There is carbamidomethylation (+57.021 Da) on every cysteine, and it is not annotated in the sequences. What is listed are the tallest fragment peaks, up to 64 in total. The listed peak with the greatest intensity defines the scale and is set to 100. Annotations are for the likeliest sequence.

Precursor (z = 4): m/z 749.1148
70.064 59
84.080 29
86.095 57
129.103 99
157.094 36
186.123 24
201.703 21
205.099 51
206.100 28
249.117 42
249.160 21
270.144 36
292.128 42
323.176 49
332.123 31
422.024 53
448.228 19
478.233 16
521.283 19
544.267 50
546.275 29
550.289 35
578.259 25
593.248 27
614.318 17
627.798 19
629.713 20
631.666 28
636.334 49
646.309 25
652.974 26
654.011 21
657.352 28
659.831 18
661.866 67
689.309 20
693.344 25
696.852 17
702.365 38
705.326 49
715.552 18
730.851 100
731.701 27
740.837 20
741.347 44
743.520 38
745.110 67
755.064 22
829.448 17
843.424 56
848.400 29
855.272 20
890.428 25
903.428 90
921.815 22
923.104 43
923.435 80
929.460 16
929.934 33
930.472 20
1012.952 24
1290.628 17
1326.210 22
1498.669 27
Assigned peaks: {"70.064": "P immonium", "84.080": "K-NH3 immonium", "86.095": "L/I immonium", "249.160": "b5++", "705.326": "y5", "741.347": "y12++", "848.400": "y14++", "890.428": "y22+++", "929.934": "y15++"}
Best candidate: KVPATEHMIQYTLPDGQEIHLCQER (very likely)
Theoretical neutral mass: 2992.4535 Da; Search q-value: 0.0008; Protein match: Actin-like protein 7A (ACTL7A, F6R304); Taxon: Equus caballus; Order taken from the database: K1-P3, A4-T5, E6-Q10, T12-L13, P14-H20, L21-R25

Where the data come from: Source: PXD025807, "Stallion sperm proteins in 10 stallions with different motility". This one is from Equus caballus. Conditions of this sample: material: spermatozoa; method: reversed-phase UHPLC, positive ESI, Q-TOF, auto MS/MS, label-free. Proteolytic enzyme: trypsin. The fragmentation method was CID.